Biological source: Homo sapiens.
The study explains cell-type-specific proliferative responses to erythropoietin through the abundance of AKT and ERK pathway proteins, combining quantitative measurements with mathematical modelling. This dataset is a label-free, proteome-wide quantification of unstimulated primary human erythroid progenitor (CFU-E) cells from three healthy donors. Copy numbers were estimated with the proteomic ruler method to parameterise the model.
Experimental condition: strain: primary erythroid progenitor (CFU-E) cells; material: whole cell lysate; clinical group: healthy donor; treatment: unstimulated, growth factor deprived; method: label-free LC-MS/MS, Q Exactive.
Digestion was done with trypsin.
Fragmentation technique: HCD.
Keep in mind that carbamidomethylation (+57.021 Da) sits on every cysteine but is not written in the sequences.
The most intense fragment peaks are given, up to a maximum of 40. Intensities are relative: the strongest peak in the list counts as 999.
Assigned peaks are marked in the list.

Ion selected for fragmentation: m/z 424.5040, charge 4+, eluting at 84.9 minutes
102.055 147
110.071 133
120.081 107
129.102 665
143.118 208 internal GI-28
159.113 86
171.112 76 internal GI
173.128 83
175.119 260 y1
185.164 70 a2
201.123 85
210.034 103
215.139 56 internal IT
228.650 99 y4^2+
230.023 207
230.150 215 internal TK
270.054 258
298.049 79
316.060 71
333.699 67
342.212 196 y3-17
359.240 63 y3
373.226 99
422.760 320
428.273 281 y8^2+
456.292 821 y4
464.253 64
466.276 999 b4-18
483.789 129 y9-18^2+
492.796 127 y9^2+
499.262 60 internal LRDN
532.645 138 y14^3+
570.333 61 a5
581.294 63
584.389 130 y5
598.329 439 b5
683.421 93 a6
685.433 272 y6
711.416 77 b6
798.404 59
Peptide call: VLRDNIQ[+0.9840]GITKPAIR
Reliability: 98%
Other contenders: -
Modifications: deamidation on Q7
Calculated mass: 1693.9839 Da
Precursor error: +1.8 ppm
Protein: Histone H4 (H4C1, P62805)
Measured neutral mass: 1693.987 Da